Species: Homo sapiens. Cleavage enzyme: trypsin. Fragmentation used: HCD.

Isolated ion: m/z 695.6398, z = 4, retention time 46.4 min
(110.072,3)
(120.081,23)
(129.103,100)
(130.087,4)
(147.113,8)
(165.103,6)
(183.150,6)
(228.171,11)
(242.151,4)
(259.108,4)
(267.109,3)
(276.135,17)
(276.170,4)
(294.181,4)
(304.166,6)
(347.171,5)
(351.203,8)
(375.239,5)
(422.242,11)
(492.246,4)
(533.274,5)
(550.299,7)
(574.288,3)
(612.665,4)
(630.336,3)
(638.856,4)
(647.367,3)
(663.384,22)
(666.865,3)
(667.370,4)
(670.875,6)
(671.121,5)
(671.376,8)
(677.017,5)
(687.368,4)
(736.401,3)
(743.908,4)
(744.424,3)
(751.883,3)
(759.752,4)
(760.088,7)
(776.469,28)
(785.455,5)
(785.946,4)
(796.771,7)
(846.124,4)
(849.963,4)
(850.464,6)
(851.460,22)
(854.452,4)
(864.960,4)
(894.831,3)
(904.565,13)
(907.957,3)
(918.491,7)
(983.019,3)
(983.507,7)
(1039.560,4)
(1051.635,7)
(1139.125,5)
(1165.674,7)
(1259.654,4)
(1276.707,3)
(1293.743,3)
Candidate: VKFQAKLEHEYIQNFKILQAGFK
Est. probability: 99%
Formula: C132H203N33O33; Order not shown by the fragments: A5-K6
Fragment ions:
(110.072,3) "immonium H"
(120.081,23) "immonium F"
(129.103,100) "y1-H2O+"
(130.087,4) "y1-NH3+"
(147.113,8) "y1+"
(165.103,6) "unassigned"
(183.150,6) "unassigned"
(228.171,11) "b2+"
(242.151,4) "int(IQ)"
(259.108,4) "unassigned"
(267.109,3) "int(EH)"
(276.135,17) "int(FQ)"
(276.170,4) "y2-H2O+"
(294.181,4) "y2+"
(304.166,6) "unassigned"
(347.171,5) "int(FQA)"
(351.203,8) "y3+"
(375.239,5) "b3+"
(422.242,11) "y4+"
(492.246,4) "unassigned"
(533.274,5) "y5-NH3+"
(550.299,7) "y5+"
(574.288,3) "unassigned"
(612.665,4) "y15+++"
(630.336,3) "unassigned"
(638.856,4) "y11-NH3++"
(647.367,3) "y11++"
(663.384,22) "y6+"
(666.865,3) "unassigned"
(667.370,4) "unassigned"
(670.875,6) "y22++++"
(671.121,5) "y22++++ isotope"
(671.376,8) "y22++++ 2nd isotope"
(677.017,5) "unassigned"
(687.368,4) "b11++"
(736.401,3) "unassigned"
(743.908,4) "b12++"
(744.424,3) "unassigned"
(751.883,3) "unassigned"
(759.752,4) "y19+++"
(760.088,7) "y19+++ isotope"
(776.469,28) "y7+"
(785.455,5) "y13++"
(785.946,4) "unassigned"
(796.771,7) "unassigned"
(846.124,4) "unassigned"
(849.963,4) "y14++"
(850.464,6) "y14++ isotope"
(851.460,22) "y21+++"
(854.452,4) "unassigned"
(864.960,4) "b14++"
(894.831,3) "unassigned"
(904.565,13) "y8+"
(907.957,3) "unassigned"
(918.491,7) "y15++"
(983.019,3) "y16++"
(983.507,7) "unassigned"
(1039.560,4) "y17++"
(1051.635,7) "y9+"
(1139.125,5) "y19++"
(1165.674,7) "y10+"
(1259.654,4) "unassigned"
(1276.707,3) "y21++"
(1293.743,3) "y11+"